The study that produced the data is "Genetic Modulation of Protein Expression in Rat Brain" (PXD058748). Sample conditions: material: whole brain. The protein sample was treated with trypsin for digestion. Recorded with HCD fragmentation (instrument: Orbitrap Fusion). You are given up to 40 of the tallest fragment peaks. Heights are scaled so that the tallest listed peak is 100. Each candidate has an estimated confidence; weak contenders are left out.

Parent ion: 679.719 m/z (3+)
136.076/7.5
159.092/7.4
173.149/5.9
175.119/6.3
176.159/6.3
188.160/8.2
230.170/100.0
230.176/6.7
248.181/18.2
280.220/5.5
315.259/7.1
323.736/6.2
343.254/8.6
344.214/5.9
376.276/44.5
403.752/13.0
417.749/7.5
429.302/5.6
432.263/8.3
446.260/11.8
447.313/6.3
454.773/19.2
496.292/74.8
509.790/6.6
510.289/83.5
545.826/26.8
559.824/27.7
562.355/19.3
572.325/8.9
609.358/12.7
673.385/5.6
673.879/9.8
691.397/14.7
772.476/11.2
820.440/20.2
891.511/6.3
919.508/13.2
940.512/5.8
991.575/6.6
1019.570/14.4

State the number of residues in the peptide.
Peptide length = 11 residues.

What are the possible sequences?
[+229.1629]-K[+229.1629]SC[+57.0215]GQVVEEWK[+229.1629]
Chance of being right: 99%
Alternative assignments: none in contention

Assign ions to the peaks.
whole tag = 230.170; b5²⁺ = 510.289; y1 = 376.276; b6²⁺ = 559.824; y4 = 820.440; y2 = 562.355; y3 = 691.397; b5 = 1019.570; y5 = 919.508; b7²⁺ = 609.358; b4²⁺ = 446.260; b8²⁺ = 673.879; b3²⁺ = 417.749; immonium W = 159.092; a5 = 991.575; y6²⁺ = 509.790; b4 = 891.511; y3-H2O = 673.385

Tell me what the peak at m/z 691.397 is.
mz=691.397; ion=y3; description=the last 3 residues (EWK), charge 1+

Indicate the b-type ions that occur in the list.
b3, b4, b5, b6, b7 and b8.

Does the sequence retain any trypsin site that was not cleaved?
Yes: after K1 (1 in all).

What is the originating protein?
Sodium/potassium-transporting ATPase subunit beta-2 (Atp1b2, P13638), residues 8 to 18.